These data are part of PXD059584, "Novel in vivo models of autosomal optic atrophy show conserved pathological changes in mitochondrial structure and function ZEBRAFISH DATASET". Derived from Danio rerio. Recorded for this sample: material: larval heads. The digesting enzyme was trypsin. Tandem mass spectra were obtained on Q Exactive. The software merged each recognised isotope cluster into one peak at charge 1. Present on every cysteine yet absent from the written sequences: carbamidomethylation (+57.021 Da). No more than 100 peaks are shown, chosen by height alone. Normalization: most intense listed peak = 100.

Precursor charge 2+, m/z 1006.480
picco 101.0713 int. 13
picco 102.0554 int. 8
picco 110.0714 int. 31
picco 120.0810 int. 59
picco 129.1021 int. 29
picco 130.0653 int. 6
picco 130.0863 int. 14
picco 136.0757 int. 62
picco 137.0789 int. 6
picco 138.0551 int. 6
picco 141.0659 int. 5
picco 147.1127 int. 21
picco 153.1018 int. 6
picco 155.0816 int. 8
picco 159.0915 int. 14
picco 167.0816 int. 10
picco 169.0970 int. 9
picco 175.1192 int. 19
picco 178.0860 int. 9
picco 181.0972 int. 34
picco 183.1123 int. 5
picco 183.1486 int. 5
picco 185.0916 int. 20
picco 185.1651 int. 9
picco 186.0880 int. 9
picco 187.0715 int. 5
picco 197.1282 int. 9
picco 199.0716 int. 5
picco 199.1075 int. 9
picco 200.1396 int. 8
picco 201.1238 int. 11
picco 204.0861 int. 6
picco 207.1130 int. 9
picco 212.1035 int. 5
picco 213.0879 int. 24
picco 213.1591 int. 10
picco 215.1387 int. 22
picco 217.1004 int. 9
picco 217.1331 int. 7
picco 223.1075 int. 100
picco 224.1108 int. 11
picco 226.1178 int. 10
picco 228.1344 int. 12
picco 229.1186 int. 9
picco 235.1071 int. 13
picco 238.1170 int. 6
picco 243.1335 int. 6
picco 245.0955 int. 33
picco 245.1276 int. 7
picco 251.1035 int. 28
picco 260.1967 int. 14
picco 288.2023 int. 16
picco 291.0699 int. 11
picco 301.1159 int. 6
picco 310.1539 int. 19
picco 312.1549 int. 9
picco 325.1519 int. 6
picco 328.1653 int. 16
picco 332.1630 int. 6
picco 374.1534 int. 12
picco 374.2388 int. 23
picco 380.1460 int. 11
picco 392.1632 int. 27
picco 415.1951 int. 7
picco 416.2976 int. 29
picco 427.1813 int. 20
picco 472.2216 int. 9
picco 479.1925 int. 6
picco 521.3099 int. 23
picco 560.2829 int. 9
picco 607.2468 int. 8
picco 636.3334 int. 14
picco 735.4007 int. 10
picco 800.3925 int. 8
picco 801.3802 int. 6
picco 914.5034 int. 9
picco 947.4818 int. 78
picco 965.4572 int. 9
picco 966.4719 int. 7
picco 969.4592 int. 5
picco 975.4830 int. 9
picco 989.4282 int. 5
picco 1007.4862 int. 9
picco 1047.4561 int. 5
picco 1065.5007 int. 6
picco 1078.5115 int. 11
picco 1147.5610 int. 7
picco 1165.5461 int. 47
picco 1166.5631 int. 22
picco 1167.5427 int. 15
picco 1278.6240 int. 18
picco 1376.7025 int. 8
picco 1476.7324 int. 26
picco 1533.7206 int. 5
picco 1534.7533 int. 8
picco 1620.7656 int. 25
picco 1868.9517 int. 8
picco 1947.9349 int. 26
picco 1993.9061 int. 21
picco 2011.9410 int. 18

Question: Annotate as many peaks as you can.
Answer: 147.1127 y(1) +K, 260.1967 y(2) +L, 374.2388 y(3) +N, 521.3099 y(4) +F, 636.3334 y(5) +D, 735.4007 y(6) +V, 947.4818 y(8) +PD, 1078.5115 y(9) +M, 1165.5461 y(10) +S, 1278.6240 y(11) +I, 1476.7324 y(13) +PT, 1620.7656 y(15) +SG, 245.0955 b(2) +M(ox)P, 392.1632 b(3) +F, 479.1925 b(4) +S, 129.1021 y(1)-H2O, 130.0863 y(1)-NH3, 181.0972 b(2)-CH4SO, 328.1653 b(3)-CH4SO, 374.1534 b(3)-H2O, 415.1951 b(4)-CH4SO, 1047.4561 b(10)-H2O, 217.1004 a(2), 2011.9410 precursor, 312.1549 internal PDV, 332.1630 internal ISM, 427.1813 internal PDVD, 120.0810 imm F

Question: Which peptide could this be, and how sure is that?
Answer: M(ox)PFSGPTISMPDVDFNLK
Reliability: 0.99

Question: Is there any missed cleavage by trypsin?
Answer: No, none.

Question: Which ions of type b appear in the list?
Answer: b2, b3 and b4.